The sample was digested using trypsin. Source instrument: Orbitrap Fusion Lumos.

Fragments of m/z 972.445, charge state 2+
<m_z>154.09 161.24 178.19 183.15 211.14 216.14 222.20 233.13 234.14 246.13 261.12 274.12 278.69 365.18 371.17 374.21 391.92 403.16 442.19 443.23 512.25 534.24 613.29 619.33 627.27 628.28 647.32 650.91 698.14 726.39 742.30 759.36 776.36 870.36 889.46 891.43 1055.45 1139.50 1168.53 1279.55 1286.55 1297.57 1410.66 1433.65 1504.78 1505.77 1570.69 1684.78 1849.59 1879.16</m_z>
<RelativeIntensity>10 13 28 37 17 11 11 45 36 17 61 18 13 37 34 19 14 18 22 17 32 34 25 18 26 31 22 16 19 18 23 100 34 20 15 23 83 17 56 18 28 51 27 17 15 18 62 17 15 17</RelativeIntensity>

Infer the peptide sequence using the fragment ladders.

Given a precursor m/z of 972.445 and a charge of 2+, the neutral mass equals 1942.875 Da.

Reading from the C-terminal end, the y series starts at water plus a proton (19.018):
y2 234.14: +215.12 = a gap that fits K + S (order open)
y3 365.18: +131.04 = M
y4 512.25: +147.07 = F
y5 627.27: +115.02 = D
y6 742.30: +115.03 = D
y7 870.36: +128.06 = Q
y9 1055.45: +185.09 = a gap that fits A + N, or G + Q (order open)
y10 1168.53: +113.08 = L/I
y11 1297.57: +129.04 = E
y12 1410.66: +113.09 = L/I
y13 1570.69: +160.03 = C(+57.02)
Difference between MH+ and the last y ion: 373.19 = a gap, left open

b ladder from the N-terminus, baseline proton = 1.007:
b2 261.12: +260.11 = a gap that fits L/I + M(+15.99), or P + Y (order open)
b3 374.21: +113.09 = L/I
b4 534.24: +160.03 = C(+57.02)
b5 647.32: +113.08 = L/I
b6 776.36: +129.04 = E
b7 889.46: +113.10 = L/I

That gives {260.11}LC[Carbamidomethyl]LEL{185.09}QDDFM{215.12}; these steps do not settle the rest. L = Leu or Ile.

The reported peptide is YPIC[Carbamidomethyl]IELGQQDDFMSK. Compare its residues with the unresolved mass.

YP accounts for the 260.11 gap (calc. 260.116).
GQ accounts for the 185.09 gap (calc. 185.080).
SK accounts for the 215.12 gap (calc. 215.127).
Its calculated mass is 1942.880 Da, and the precursor gives 1942.875.

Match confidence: 99%
Assignments: y2 (234.14), y3 (365.18), y4 (512.25), y5 (627.27), y6 (742.30), y7 (870.36), y9 (1055.45), y10 (1168.53), y11 (1297.57), y12 (1410.66), y13 (1570.69), b2 (261.12), b3 (374.21), b4 (534.24), b5 (647.32), b6 (776.36), b7 (889.46), y2-H2O (216.14), y11-H2O (1279.55), a2 (233.13), a5 (619.33), internal PI-CO (183.15), internal PI (211.14), internal IC[Carbamidomethyl]-CO (246.13), internal IC[Carbamidomethyl] (274.12), internal PIC[Carbamidomethyl] (371.17), internal C[Carbamidomethyl]IE (403.16)